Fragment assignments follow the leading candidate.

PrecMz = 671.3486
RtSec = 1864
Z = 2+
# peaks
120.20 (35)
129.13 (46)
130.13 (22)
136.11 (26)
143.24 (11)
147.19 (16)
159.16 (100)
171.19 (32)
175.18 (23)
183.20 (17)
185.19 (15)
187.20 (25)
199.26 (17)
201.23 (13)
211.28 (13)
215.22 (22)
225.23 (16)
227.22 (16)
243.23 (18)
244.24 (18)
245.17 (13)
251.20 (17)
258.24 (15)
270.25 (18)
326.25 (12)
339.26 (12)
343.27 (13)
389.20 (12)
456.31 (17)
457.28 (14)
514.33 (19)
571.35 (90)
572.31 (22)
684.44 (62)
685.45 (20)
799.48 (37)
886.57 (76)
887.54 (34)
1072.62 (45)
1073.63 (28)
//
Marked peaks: y1 +R 175.18, y3 +PA 343.27, y5 +GG 457.28, y6 +G 514.33, y7 +G 571.35, y8 +I 684.44, y9 +D 799.48, y10 +S 886.57, y11 +W 1072.62, b2 +LG 171.19, b3 +V 270.25, b4 +W 456.31, y3-NH3 326.25, a2 143.24, imm W 159.16, y7 isotope 572.31, y8 isotope 685.45, y10 isotope 887.54, y11 isotope 1073.63
Leading candidate: LGVWSDIGGGGPAR - 0.99
Elemental formula: C59H92N18O18 | Theoretical neutral mass: 1340.6837 Da | Explained intensity: 63% | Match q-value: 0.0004 | Observed mass: 1340.683 Da | Cleavage: one end was not made by the enzyme

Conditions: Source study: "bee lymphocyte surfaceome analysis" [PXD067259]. The sample is from Apis mellifera. Hemolymph hemocytes pelleted, washed with EDTA-DPBS or EDTA-ABC, cell-surface shaving with trypsin 1 h at 37°C, supernatant further digested 16 h, Omix tip cleanup; nano LC (uPAC column) on Orbitrap Exploris 240, 60 min DDA shotgun. Conditions of this sample: material: hemocytes; extract: cell-surface tryptic shaving peptides. Proteins were proteolysed with trypsin. Precursors were fragmented using HCD; instrument: Orbitrap Exploris 240. The fragment scans are low resolution (about ±0.5 m/z).